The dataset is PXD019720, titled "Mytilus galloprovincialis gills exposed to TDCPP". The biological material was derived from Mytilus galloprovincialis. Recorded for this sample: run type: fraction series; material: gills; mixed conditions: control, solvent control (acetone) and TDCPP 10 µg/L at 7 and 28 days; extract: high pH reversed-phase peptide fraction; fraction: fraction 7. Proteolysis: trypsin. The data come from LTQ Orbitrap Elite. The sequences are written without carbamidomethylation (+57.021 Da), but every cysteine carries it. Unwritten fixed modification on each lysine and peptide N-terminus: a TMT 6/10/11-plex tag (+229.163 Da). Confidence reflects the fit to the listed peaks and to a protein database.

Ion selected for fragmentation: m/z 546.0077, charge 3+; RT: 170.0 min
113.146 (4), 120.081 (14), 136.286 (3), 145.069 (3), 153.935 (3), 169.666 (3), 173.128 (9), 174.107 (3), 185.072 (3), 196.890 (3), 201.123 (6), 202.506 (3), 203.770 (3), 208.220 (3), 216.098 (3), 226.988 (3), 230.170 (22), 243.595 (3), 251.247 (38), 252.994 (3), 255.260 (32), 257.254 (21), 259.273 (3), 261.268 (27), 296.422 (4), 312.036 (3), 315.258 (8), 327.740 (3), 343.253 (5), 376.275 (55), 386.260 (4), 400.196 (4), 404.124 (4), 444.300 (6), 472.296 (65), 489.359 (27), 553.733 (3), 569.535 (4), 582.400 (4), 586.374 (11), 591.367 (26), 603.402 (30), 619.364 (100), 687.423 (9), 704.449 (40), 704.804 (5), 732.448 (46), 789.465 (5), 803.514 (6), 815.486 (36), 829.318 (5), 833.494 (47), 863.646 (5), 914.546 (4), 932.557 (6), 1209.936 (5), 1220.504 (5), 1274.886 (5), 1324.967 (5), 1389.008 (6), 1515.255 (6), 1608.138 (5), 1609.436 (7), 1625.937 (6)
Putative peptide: LIFTENSIIK, probability 99%
Modifications: only the fixed ones; Formula: C71[13C]8H132N14[15N]2O20; Monoisotopic mass: 1635.0013 Da; Explained intensity: 35%; From protein: Uncharacterized protein (MGAL_10B012566, A0A8B6F3R6); Residues: 223-232; Taxon: Mytilus galloprovincialis; Neutral mass: 1635.001 Da; Order not shown by the fragments: I2-F3, N6-I8
Matched peaks:
  120.081 imm F
  230.170 tag ion
  315.258 a1
  343.253 b1
  376.275 y1
  489.359 y2
  603.402 b3
  704.449 b4
  803.514 y5
  815.486 b5-H2O
  833.494 b5
  914.546 y6-H2O
  932.557 y6